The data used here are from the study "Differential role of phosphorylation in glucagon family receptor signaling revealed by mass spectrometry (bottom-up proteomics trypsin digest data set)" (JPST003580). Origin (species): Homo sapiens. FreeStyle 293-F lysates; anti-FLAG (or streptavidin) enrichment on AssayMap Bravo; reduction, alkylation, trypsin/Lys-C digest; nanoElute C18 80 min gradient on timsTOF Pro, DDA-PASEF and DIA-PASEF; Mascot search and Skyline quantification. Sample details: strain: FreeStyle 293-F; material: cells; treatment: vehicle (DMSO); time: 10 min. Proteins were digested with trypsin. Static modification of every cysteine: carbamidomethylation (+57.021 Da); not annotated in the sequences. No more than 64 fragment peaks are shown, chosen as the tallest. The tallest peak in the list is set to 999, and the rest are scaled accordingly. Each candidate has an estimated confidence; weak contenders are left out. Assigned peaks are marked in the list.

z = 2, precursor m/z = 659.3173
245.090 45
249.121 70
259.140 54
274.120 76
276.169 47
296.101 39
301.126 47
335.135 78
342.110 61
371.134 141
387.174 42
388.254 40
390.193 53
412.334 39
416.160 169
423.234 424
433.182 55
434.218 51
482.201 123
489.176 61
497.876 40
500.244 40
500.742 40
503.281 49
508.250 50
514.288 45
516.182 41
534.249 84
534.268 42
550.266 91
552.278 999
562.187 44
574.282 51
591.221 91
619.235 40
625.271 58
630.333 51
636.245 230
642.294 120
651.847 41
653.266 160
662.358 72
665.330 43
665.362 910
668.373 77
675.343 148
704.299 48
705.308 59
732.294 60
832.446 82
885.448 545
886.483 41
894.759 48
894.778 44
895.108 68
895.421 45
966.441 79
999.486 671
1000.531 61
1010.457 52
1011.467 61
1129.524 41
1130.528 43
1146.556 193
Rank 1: no confident match